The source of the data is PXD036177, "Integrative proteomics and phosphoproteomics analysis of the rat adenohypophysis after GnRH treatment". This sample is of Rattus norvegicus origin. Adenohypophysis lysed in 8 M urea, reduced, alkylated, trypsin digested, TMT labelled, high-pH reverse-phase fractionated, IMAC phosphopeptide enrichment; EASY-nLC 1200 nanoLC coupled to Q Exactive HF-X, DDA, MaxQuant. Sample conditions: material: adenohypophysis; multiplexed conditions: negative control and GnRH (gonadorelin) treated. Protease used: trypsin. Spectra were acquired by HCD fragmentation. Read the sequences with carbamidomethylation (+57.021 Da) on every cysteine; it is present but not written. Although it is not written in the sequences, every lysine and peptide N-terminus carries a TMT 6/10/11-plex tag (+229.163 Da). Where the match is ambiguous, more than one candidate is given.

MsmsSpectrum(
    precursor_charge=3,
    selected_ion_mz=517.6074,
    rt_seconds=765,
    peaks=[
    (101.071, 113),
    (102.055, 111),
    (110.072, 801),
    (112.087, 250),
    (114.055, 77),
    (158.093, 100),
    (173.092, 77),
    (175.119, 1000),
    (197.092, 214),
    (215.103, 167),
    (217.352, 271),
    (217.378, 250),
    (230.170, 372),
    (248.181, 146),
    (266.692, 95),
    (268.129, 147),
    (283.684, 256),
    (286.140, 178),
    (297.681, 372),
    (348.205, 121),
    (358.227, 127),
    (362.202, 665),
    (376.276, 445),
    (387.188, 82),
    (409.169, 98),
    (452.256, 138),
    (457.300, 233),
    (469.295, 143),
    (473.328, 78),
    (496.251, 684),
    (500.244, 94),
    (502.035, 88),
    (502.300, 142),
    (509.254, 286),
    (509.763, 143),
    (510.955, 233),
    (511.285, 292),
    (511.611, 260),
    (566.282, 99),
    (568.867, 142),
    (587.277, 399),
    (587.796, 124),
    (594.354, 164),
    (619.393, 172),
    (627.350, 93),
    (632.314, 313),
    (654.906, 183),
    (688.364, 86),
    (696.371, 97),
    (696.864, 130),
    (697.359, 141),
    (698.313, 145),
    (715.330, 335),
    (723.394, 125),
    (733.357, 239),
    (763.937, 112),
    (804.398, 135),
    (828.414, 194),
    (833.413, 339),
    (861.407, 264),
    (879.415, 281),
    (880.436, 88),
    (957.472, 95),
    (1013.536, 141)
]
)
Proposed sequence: QVHEIQSHMGR
Chance of being right: 99%
Formula: C62[13C]4H108N21[15N]O19S; Precursor error: +1.1 ppm; Backbone bonds with an ion: 8 of 10
Assignments:
175.119,y1
110.072,imm(H)
362.202,b4++
587.277,y5
230.170,intact tag
297.681,b3++
715.330,y6
511.611,precursor-H2O+++
112.087,imm(R-NH3)
457.300,b2
828.414,y7
594.354,b3
698.313,y6-NH3
358.227,b1
723.394,b4
101.071,imm(Q)
102.055,imm(E)
158.093,y1-NH3
957.472,y8
500.244,y4